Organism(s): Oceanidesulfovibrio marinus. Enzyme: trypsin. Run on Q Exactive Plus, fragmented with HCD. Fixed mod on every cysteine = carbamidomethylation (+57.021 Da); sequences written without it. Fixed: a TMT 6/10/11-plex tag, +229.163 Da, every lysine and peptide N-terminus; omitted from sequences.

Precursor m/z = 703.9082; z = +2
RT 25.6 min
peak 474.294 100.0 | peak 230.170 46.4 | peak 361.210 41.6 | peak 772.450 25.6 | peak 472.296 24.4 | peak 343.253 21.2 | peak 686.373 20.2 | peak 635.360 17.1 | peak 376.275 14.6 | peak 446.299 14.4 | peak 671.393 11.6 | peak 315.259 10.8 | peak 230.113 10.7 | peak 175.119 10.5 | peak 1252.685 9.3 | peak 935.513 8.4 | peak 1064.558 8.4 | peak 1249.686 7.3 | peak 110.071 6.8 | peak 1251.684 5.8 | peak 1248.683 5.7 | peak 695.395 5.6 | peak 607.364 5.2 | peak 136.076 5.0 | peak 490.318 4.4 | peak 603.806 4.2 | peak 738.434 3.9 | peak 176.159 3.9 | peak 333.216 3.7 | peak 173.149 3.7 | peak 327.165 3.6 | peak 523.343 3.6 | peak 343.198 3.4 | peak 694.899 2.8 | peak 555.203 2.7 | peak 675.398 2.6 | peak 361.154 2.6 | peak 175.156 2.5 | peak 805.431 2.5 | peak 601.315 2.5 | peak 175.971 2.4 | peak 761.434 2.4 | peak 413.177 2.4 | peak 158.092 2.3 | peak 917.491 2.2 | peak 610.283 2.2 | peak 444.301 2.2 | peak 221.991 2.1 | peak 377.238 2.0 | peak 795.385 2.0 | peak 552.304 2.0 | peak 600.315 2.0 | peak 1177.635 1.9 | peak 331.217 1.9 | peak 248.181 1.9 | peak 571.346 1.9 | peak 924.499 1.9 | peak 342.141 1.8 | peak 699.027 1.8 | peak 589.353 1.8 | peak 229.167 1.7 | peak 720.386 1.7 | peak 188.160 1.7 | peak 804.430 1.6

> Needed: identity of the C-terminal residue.
Lysine (K)

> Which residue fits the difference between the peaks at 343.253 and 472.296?
The gap comes to 129.043. The residue that fits is glutamate (E), residue mass 129.043.

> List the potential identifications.
IEYPGQNK
ID confidence: very strong, 99%

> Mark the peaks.
230.170: tag ion; 772.450: y5+; 472.296: b2+; 343.253: b1+; 635.360: b3+; 376.275: y1+; 315.259: a1+; 935.513: y6+; 1064.558: y7+; 695.395: p-NH3++; 607.364: a3+; 136.076: imm. Y; 490.318: y2+; 694.899: p-H2O++; 675.398: y4+; 917.491: b6+; 444.301: a2+